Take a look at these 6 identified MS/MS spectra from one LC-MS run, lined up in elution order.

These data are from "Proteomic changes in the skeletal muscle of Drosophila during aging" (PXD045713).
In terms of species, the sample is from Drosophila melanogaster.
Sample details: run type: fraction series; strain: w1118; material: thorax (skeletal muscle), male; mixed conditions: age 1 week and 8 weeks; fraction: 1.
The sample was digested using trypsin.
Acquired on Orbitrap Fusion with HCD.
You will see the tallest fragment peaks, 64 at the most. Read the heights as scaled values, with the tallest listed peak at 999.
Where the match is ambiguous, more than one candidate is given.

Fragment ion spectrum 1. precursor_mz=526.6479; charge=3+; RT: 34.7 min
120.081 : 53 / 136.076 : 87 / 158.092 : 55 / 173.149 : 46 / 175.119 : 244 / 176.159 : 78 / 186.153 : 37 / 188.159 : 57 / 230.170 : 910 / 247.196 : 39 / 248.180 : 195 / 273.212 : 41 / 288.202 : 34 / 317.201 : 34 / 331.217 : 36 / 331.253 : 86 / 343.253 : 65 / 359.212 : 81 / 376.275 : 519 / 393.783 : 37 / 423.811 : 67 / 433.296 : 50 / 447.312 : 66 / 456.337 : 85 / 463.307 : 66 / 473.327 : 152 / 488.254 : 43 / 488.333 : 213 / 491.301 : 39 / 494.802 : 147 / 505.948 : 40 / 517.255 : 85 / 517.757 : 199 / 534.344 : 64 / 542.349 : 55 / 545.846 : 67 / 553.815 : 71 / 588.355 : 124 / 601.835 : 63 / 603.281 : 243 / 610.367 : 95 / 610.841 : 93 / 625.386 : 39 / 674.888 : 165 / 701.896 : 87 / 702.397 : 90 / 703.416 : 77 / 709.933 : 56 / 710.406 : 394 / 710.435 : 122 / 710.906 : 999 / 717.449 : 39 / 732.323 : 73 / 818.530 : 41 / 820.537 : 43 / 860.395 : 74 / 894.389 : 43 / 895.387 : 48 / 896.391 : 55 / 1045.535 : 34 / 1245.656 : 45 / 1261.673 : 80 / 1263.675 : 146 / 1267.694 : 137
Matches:
* [TMT6plex]-EEDELK[TMT6plex]K[TMT6plex] | 98%
Matched intensity: 31%
Precursor neutral mass: 1576.922 Da
Residues the ladder does not order: L5-K6
Assignments:
120.081 : 53 none / 136.076 : 87 none / 158.092 : 55 none / 173.149 : 46 none / 175.119 : 244 none / 176.159 : 78 none / 186.153 : 37 none / 188.159 : 57 none / 230.170 : 910 tag ion / 247.196 : 39 none / 248.180 : 195 none / 273.212 : 41 none / 288.202 : 34 none / 317.201 : 34 none / 331.217 : 36 a(1) / 331.253 : 86 none / 343.253 : 65 none / 359.212 : 81 b(1) / 376.275 : 519 y(1) / 393.783 : 37 none / 423.811 : 67 y(3) 2+ / 433.296 : 50 none / 447.312 : 66 none / 456.337 : 85 none / 463.307 : 66 none / 473.327 : 152 none / 488.254 : 43 b(2) / 488.333 : 213 y(4) 2+ / 491.301 : 39 none / 494.802 : 147 none / 505.948 : 40 none / 517.255 : 85 none / 517.757 : 199 none / 534.344 : 64 none / 542.349 : 55 none / 545.846 : 67 y(5) 2+ / 553.815 : 71 none / 588.355 : 124 none / 601.835 : 63 b(6) 2+ / 603.281 : 243 b(3) / 610.367 : 95 y(6) 2+ / 610.841 : 93 none / 625.386 : 39 none / 674.888 : 165 none / 701.896 : 87 none / 702.397 : 90 none / 703.416 : 77 none / 709.933 : 56 none / 710.406 : 394 none / 710.435 : 122 none / 710.906 : 999 none / 717.449 : 39 none / 732.323 : 73 b(4) / 818.530 : 41 none / 820.537 : 43 none / 860.395 : 74 none / 894.389 : 43 none / 895.387 : 48 none / 896.391 : 55 none / 1045.535 : 34 none / 1245.656 : 45 none / 1261.673 : 80 none / 1263.675 : 146 none / 1267.694 : 137 none

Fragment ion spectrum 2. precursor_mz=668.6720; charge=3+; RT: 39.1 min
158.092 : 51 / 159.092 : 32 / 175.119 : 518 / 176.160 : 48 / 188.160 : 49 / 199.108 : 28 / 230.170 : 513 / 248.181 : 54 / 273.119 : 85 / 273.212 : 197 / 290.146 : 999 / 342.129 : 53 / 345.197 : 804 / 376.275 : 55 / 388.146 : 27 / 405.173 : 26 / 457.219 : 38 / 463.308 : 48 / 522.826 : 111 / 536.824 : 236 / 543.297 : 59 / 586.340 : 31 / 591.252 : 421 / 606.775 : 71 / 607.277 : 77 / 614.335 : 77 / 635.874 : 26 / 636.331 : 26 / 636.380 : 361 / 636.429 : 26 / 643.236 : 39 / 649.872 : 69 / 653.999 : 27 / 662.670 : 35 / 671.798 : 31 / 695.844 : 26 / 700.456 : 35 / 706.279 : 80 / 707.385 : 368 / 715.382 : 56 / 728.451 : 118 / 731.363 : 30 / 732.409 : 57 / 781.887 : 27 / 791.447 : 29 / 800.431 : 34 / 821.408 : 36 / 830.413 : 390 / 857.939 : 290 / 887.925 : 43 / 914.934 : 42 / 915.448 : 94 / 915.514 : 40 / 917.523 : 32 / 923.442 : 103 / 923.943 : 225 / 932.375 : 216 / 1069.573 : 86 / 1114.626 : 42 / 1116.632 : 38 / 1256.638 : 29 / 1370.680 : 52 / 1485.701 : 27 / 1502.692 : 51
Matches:
* [TMT6plex]-DPTATK[TMT6plex]PEDWDDR | 99%
Matched intensity: 73%
Precursor neutral mass: 2002.994 Da
Residues the ladder does not order: P7-E8
Assignments:
158.092 : 51 y(1)-NH3 / 159.092 : 32 imm(W) / 175.119 : 518 y(1) / 176.160 : 48 none / 188.160 : 49 none / 199.108 : 28 internal-PT / 230.170 : 513 tag ion / 248.181 : 54 none / 273.119 : 85 y(2)-NH3 / 273.212 : 197 none / 290.146 : 999 y(2) / 342.129 : 53 internal-PED / 345.197 : 804 b(1) / 376.275 : 55 none / 388.146 : 27 y(3)-NH3 / 405.173 : 26 y(3) / 457.219 : 38 none / 463.308 : 48 none / 522.826 : 111 none / 536.824 : 236 b(6) 2+ / 543.297 : 59 b(3) / 586.340 : 31 a(4) / 591.252 : 421 y(4) / 606.775 : 71 none / 607.277 : 77 none / 614.335 : 77 b(4) / 635.874 : 26 none / 636.331 : 26 none / 636.380 : 361 none / 636.429 : 26 none / 643.236 : 39 internal-PEDWD / 649.872 : 69 b(8) 2+ / 653.999 : 27 none / 662.670 : 35 parent-H2O 3+ / 671.798 : 31 none / 695.844 : 26 y(9) 2+ / 700.456 : 35 none / 706.279 : 80 y(5) / 707.385 : 368 b(9) 2+ / 715.382 : 56 b(5) / 728.451 : 118 internal-PTATK[TMT6plex] / 731.363 : 30 y(10) 2+ / 732.409 : 57 none / 781.887 : 27 y(11) 2+ / 791.447 : 29 none / 800.431 : 34 b(10) 2+ / 821.408 : 36 y(12)-H2O 2+ / 830.413 : 390 y(12) 2+ / 857.939 : 290 b(11) 2+ / 887.925 : 43 none / 914.934 : 42 none / 915.448 : 94 b(12) 2+ / 915.514 : 40 none / 917.523 : 32 none / 923.442 : 103 none / 923.943 : 225 none / 932.375 : 216 y(7) / 1069.573 : 86 none / 1114.626 : 42 none / 1116.632 : 38 none / 1256.638 : 29 none / 1370.680 : 52 none / 1485.701 : 27 none / 1502.692 : 51 none

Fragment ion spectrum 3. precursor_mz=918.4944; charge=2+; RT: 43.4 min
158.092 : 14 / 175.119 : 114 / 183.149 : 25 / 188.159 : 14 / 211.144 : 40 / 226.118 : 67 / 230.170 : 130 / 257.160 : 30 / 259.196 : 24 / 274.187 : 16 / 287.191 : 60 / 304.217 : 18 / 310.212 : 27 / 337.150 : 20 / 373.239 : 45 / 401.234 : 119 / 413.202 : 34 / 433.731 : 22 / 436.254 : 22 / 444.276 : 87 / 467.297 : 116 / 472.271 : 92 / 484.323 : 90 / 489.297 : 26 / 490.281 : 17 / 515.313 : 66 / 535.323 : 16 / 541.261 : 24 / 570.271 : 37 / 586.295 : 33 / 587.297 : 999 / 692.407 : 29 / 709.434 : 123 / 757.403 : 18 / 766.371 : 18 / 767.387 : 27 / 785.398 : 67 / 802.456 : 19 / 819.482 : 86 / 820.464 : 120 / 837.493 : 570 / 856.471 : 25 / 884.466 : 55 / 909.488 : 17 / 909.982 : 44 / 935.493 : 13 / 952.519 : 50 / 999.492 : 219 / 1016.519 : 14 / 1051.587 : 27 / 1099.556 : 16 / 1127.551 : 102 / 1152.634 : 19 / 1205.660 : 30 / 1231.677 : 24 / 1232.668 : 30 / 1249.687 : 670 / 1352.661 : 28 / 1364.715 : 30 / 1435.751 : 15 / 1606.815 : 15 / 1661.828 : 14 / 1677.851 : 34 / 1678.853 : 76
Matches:
* [TMT6plex]-GNADPTVDQPQPLVR | 99%
Matched intensity: 90%
Precursor neutral mass: 1834.974 Da
Residues the ladder does not order: P10-Q11, P12-L13
Assignments:
158.092 : 14 y(1)-NH3 / 175.119 : 114 y(1) / 183.149 : 25 internal-PL-CO / 188.159 : 14 none / 211.144 : 40 internal-PL / 226.118 : 67 internal-QP / 230.170 : 130 tag ion / 257.160 : 30 y(2)-NH3 / 259.196 : 24 a(1) / 274.187 : 16 y(2) / 287.191 : 60 b(1) / 304.217 : 18 none / 310.212 : 27 internal-PLV / 337.150 : 20 none / 373.239 : 45 a(2) / 401.234 : 119 b(2) / 413.202 : 34 internal-DPTV / 433.731 : 22 none / 436.254 : 22 internal-PQPL / 444.276 : 87 a(3) / 467.297 : 116 y(4)-NH3 / 472.271 : 92 b(3) / 484.323 : 90 y(4) / 489.297 : 26 none / 490.281 : 17 none / 515.313 : 66 none / 535.323 : 16 internal-PQPLV / 541.261 : 24 internal-PTVDQ / 570.271 : 37 b(4)-NH3 / 586.295 : 33 none / 587.297 : 999 b(4) / 692.407 : 29 y(6)-NH3 / 709.434 : 123 y(6) / 757.403 : 18 a(6) / 766.371 : 18 none / 767.387 : 27 b(6)-H2O / 785.398 : 67 b(6) / 802.456 : 19 none / 819.482 : 86 none / 820.464 : 120 y(7)-NH3 / 837.493 : 570 y(7) / 856.471 : 25 a(7) / 884.466 : 55 b(7) / 909.488 : 17 parent-H2O 2+ / 909.982 : 44 parent-NH3 2+ / 935.493 : 13 y(8)-NH3 / 952.519 : 50 y(8) / 999.492 : 219 b(8) / 1016.519 : 14 none / 1051.587 : 27 y(9) / 1099.556 : 16 a(9) / 1127.551 : 102 b(9) / 1152.634 : 19 y(10) / 1205.660 : 30 none / 1231.677 : 24 y(11)-H2O / 1232.668 : 30 y(11)-NH3 / 1249.687 : 670 y(11) / 1352.661 : 28 b(11) / 1364.715 : 30 y(12) / 1435.751 : 15 y(13) / 1606.815 : 15 none / 1661.828 : 14 none / 1677.851 : 34 none / 1678.853 : 76 none

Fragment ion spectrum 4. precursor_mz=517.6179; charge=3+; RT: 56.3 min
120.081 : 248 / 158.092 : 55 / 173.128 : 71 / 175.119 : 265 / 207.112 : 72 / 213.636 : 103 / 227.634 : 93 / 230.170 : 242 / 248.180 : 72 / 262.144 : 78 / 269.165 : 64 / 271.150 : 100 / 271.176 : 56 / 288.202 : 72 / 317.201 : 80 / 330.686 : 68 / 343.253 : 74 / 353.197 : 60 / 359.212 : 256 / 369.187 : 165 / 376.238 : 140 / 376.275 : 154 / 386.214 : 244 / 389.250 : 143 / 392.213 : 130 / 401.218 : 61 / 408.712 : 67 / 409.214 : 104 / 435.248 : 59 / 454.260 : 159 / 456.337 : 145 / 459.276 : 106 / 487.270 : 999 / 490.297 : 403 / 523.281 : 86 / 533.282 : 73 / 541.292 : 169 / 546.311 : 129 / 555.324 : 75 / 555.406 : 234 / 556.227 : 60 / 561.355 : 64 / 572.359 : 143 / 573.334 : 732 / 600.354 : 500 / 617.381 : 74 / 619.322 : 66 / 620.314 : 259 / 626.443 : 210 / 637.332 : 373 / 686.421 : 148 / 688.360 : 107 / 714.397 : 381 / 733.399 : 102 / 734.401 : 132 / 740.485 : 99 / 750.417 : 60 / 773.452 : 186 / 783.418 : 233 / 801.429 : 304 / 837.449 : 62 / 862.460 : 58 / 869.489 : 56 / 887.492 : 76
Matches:
* [TMT6plex]-EQLNSLM[Oxidation]TTLR | 99%
Matched intensity: 56%
Precursor neutral mass: 1549.832 Da
Residues the ladder does not order: none
Assignments:
120.081 : 248 none / 158.092 : 55 y(1)-NH3 / 173.128 : 71 none / 175.119 : 265 y(1) / 207.112 : 72 none / 213.636 : 103 none / 227.634 : 93 none / 230.170 : 242 tag ion / 248.180 : 72 none / 262.144 : 78 none / 269.165 : 64 none / 271.150 : 100 none / 271.176 : 56 y(2)-NH3 / 288.202 : 72 y(2) / 317.201 : 80 none / 330.686 : 68 none / 343.253 : 74 none / 353.197 : 60 none / 359.212 : 256 b(1) / 369.187 : 165 none / 376.238 : 140 none / 376.275 : 154 none / 386.214 : 244 none / 389.250 : 143 y(3) / 392.213 : 130 none / 401.218 : 61 none / 408.712 : 67 none / 409.214 : 104 none / 435.248 : 59 none / 454.260 : 159 none / 456.337 : 145 none / 459.276 : 106 a(2) / 487.270 : 999 b(2) / 490.297 : 403 y(4) / 523.281 : 86 none / 533.282 : 73 none / 541.292 : 169 none / 546.311 : 129 none / 555.324 : 75 none / 555.406 : 234 none / 556.227 : 60 none / 561.355 : 64 none / 572.359 : 143 a(3) / 573.334 : 732 y(5)-CH4SO / 600.354 : 500 b(3) / 617.381 : 74 none / 619.322 : 66 y(5)-H2O / 620.314 : 259 none / 626.443 : 210 none / 637.332 : 373 y(5) / 686.421 : 148 y(6)-CH4SO / 688.360 : 107 none / 714.397 : 381 b(4) / 733.399 : 102 none / 734.401 : 132 none / 740.485 : 99 none / 750.417 : 60 y(6) / 773.452 : 186 y(7)-CH4SO / 783.418 : 233 b(5)-H2O / 801.429 : 304 b(5) / 837.449 : 62 y(7) / 862.460 : 58 none / 869.489 : 56 none / 887.492 : 76 y(8)-CH4SO
Probable co-eluting peptide: [TMT6plex]-SHSFQISFPGGR/3 at m/z 516.94, with y(4) at 386.214 | b(2) at 454.260 | y(5) at 533.282 | b(3) at 541.292 | y(6) at 620.314 | b(4) at 688.360 | y(7) at 733.399

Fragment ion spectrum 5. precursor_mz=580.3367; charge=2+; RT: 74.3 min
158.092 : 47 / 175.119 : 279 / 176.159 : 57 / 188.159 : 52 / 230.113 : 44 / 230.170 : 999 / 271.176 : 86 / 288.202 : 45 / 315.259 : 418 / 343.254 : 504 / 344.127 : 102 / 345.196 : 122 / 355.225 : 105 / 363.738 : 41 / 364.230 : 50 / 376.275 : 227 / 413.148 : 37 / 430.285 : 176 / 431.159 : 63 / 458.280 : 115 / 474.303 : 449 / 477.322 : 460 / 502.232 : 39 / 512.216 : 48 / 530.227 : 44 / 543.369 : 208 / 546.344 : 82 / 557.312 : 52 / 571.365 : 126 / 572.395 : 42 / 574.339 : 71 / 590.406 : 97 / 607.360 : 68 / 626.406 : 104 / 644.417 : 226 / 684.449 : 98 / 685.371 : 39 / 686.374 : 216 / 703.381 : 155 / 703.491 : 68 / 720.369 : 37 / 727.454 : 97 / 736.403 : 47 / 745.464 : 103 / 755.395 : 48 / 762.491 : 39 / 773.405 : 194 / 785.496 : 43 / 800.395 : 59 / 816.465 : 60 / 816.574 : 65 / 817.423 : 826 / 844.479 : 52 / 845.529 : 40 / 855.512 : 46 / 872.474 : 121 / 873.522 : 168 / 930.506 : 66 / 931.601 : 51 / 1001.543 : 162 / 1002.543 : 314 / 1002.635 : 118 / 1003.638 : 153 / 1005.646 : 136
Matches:
* [TMT6plex]-IPMDSVLR | 99%
Matched intensity: 49%
Precursor neutral mass: 1158.659 Da
Residues the ladder does not order: M3-D4
Assignments:
158.092 : 47 y(1)-NH3 / 175.119 : 279 y(1) / 176.159 : 57 none / 188.159 : 52 none / 230.113 : 44 none / 230.170 : 999 tag ion / 271.176 : 86 y(2)-NH3 / 288.202 : 45 y(2) / 315.259 : 418 a(1) / 343.254 : 504 b(1) / 344.127 : 102 internal-PMD / 345.196 : 122 none / 355.225 : 105 none / 363.738 : 41 none / 364.230 : 50 none / 376.275 : 227 none / 413.148 : 37 none / 430.285 : 176 none / 431.159 : 63 internal-PMDS / 458.280 : 115 none / 474.303 : 449 y(4) / 477.322 : 460 none / 502.232 : 39 none / 512.216 : 48 none / 530.227 : 44 internal-PMDSV / 543.369 : 208 none / 546.344 : 82 none / 557.312 : 52 none / 571.365 : 126 none / 572.395 : 42 none / 574.339 : 71 none / 590.406 : 97 none / 607.360 : 68 none / 626.406 : 104 none / 644.417 : 226 none / 684.449 : 98 none / 685.371 : 39 none / 686.374 : 216 b(4) / 703.381 : 155 none / 703.491 : 68 none / 720.369 : 37 y(6) / 727.454 : 97 none / 736.403 : 47 none / 745.464 : 103 none / 755.395 : 48 b(5)-H2O / 762.491 : 39 none / 773.405 : 194 b(5) / 785.496 : 43 none / 800.395 : 59 y(7)-NH3 / 816.465 : 60 none / 816.574 : 65 none / 817.423 : 826 y(7) / 844.479 : 52 a(6) / 845.529 : 40 none / 855.512 : 46 none / 872.474 : 121 b(6) / 873.522 : 168 none / 930.506 : 66 none / 931.601 : 51 none / 1001.543 : 162 none / 1002.543 : 314 none / 1002.635 : 118 none / 1003.638 : 153 none / 1005.646 : 136 none

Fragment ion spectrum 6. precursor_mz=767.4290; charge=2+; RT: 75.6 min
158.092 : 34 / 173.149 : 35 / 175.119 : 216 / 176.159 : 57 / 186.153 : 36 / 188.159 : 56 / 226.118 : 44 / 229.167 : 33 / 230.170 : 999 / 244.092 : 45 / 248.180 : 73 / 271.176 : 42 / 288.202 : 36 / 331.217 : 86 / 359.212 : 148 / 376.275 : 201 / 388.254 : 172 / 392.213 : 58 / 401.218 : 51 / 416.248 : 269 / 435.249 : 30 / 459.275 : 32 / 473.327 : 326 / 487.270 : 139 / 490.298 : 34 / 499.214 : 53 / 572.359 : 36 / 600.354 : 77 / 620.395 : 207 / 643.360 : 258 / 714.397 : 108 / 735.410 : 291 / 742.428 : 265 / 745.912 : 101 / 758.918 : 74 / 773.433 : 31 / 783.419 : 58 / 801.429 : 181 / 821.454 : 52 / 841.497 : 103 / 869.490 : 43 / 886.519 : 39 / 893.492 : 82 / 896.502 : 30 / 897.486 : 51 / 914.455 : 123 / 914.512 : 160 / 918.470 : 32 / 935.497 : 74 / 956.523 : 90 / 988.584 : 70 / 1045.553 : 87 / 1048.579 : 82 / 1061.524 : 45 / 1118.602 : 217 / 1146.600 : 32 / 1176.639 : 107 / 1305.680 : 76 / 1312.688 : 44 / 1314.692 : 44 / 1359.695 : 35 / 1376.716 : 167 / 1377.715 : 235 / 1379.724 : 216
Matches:
* [TMT6plex]-WPQSADFPK[TMT6plex] | 99%
Matched intensity: 40%
Precursor neutral mass: 1532.843 Da
Residues the ladder does not order: P2-Q3, S4-D6
Assignments:
158.092 : 34 none / 173.149 : 35 none / 175.119 : 216 none / 176.159 : 57 none / 186.153 : 36 none / 188.159 : 56 none / 226.118 : 44 none / 229.167 : 33 none / 230.170 : 999 tag ion / 244.092 : 45 none / 248.180 : 73 none / 271.176 : 42 none / 288.202 : 36 none / 331.217 : 86 none / 359.212 : 148 y(4)-H2O 2+ / 376.275 : 201 y(1) / 388.254 : 172 a(1) / 392.213 : 58 none / 401.218 : 51 none / 416.248 : 269 b(1) / 435.249 : 30 none / 459.275 : 32 none / 473.327 : 326 y(2) / 487.270 : 139 none / 490.298 : 34 none / 499.214 : 53 internal-PQSAD / 572.359 : 36 none / 600.354 : 77 none / 620.395 : 207 y(3) / 643.360 : 258 none / 714.397 : 108 none / 735.410 : 291 none / 742.428 : 265 none / 745.912 : 101 none / 758.918 : 74 parent-NH3 2+ / 773.433 : 31 none / 783.419 : 58 none / 801.429 : 181 none / 821.454 : 52 none / 841.497 : 103 none / 869.490 : 43 none / 886.519 : 39 none / 893.492 : 82 y(6) / 896.502 : 30 none / 897.486 : 51 none / 914.455 : 123 b(6) / 914.512 : 160 none / 918.470 : 32 none / 935.497 : 74 none / 956.523 : 90 none / 988.584 : 70 none / 1045.553 : 87 none / 1048.579 : 82 none / 1061.524 : 45 b(7) / 1118.602 : 217 y(8) / 1146.600 : 32 none / 1176.639 : 107 none / 1305.680 : 76 none / 1312.688 : 44 none / 1314.692 : 44 none / 1359.695 : 35 none / 1376.716 : 167 none / 1377.715 : 235 none / 1379.724 : 216 none
Probable co-eluting peptide: [TMT6plex]-EQLNSLMTTLR/2 at m/z 767.93, with y(1) at 175.119 | y(2) at 288.202 | b(2) at 487.270 | y(4) at 490.298 | b(3) at 600.354 | b(4) at 714.397 | b(5) at 801.429 | y(7) at 821.454 | b(6) at 914.512 | y(8) at 935.497 | b(7) at 1045.553 | y(9) at 1048.579 | b(8) at 1146.600 | y(10) at 1176.639